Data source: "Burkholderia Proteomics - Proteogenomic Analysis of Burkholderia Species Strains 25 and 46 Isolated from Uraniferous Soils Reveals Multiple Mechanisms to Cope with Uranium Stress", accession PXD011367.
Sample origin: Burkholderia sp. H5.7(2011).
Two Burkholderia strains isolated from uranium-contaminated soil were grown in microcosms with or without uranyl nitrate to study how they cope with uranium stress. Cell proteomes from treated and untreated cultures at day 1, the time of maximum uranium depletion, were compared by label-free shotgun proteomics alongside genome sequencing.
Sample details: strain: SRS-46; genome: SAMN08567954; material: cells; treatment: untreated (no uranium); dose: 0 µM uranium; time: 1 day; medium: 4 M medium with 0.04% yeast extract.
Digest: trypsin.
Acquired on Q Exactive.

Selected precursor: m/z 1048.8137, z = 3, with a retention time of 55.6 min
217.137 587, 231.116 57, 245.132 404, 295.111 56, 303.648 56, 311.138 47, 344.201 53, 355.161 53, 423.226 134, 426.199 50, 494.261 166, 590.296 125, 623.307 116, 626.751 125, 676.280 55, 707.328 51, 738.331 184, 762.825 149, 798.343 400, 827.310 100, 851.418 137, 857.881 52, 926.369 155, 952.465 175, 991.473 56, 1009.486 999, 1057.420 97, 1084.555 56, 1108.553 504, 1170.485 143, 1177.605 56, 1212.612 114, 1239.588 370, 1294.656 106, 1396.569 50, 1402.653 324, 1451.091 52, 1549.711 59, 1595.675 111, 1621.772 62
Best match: MIVDGEC(+57.02)DHLPEQAFYMVGTIDEAFEK [confident]
Monoisotopic mass: 3143.3926 Da
Error: +8.5 ppm
Bonds covered: 17 of 26
Assignments:
423.226: y3 +FEK
494.261: y4 +A
623.307: y5 +E
738.331: y6 +D
851.418: y7 +I
952.465: y8 +T
1009.486: y9 +G
1108.553: y10 +V
1239.588: y11 +M
1402.653: y12 +Y
1549.711: y13 +F
245.132: b2 +MI
344.201: b3 +V
1057.420: b9
1170.485: b10 +L
1396.569: b12 +PE
762.825: b13^2 +Q
1595.675: b14 +A
798.343: b14^2
303.648: y5-NH3^2
991.473: y9-H2O
217.137: a2
231.116: MV internal
295.111: YM internal
311.138: FY internal
355.161: PEQ internal
426.199: PEQA internal